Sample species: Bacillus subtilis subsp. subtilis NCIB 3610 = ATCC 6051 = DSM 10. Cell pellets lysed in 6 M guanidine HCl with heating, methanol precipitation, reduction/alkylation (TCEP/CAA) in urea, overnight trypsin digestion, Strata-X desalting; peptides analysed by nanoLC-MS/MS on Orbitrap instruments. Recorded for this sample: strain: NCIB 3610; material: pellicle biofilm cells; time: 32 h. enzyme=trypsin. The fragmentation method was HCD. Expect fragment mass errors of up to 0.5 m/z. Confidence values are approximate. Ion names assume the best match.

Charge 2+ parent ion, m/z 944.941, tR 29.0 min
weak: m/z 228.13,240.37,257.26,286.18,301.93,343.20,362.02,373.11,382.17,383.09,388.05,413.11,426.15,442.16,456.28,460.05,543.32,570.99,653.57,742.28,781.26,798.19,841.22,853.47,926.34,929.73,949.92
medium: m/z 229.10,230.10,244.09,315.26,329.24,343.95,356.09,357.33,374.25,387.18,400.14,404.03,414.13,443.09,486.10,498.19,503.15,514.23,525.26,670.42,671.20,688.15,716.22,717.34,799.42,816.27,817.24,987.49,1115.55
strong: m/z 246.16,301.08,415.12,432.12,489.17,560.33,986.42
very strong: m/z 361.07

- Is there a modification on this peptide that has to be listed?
  No.

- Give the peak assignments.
  y(2) +VK 246.16
y(3) +Q 374.25
y(4) +D 489.17
y(5) +A 560.33
y(6) +Q 688.15
y(7) +Q 816.27
y(9) +GI 986.42
y(10) +E 1115.55
b(3) +MND 361.07
b(4) +A 432.12
y(3)-18 356.09
y(5)-17 543.32
y(7)-17 799.42
y(8)-18^2 456.28
b(3)-18 343.20
b(3)-17 343.95
b(4)-18 414.13
b(4)-17 415.12
b(5)-17 514.23
a(4) 404.03
a(5) 503.15
b(2)-18 or y(2)-18 228.13
b(2)-17 or y(2)-17 229.10
b(3) M+1 362.02
y(7) M+1 817.24
y(9) M+1 987.49

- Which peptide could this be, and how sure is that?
  MNDAVQDEGIQQADQVK
How sure: 99%
Could also be: none close

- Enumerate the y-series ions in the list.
  y2, y3, y4, y5, y6, y7, y9 and y10.

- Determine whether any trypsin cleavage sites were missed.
  No, none.

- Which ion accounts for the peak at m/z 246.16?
  At m/z 246.16 the ion is y(2), which denotes the last 2 residues (VK), charge 1+.

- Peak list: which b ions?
  b3 and b4.